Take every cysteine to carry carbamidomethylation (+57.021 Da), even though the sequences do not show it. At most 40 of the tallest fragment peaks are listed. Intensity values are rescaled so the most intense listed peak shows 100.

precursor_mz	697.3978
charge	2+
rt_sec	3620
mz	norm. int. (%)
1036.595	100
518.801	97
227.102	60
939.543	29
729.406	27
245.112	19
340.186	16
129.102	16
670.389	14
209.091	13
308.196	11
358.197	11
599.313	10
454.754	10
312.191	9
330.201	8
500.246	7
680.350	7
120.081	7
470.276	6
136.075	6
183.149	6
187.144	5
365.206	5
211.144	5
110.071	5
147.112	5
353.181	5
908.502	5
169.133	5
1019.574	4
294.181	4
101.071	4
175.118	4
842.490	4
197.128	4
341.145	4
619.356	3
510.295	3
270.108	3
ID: [+42.0106]-TTLPPLPMTRPK (99%)
Modifications: acetylation on the N-terminus
Calculated mass: 1392.7799 Da
Bond coverage: 6 of 11
Taxon: Homo sapiens
Precursor neutral mass: 1392.781 Da
Stretches of unproven order: T1-T2, P7-P11
Fragment annotation: 129.102 is y(1)-H2O+ | 147.112 is y(1)+ | 183.149 is internal LP-CO | 211.144 is internal LP | 227.102 is b(2)-H2O+ | 245.112 is b(2)+ | 294.181 is internal TLP-H2O | 308.196 is internal LPP | 312.191 is internal TLP | 330.201 is a(3)+ | 340.186 is b(3)-H2O+ | 358.197 is b(3)+ | 365.206 is y(6)++ | 470.276 is y(8)++ | 518.801 is y(9)++ | 729.406 is y(6)+ | 842.490 is y(7)+ | 939.543 is y(8)+ | 1019.574 is y(9)-NH3+ | 1036.595 is y(9)+

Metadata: Sampled organism(s): Homo sapiens. Sample details: material: ejaculated spermatozoa. Protein digestion was performed with trypsin. Precursor fragmentation: HCD.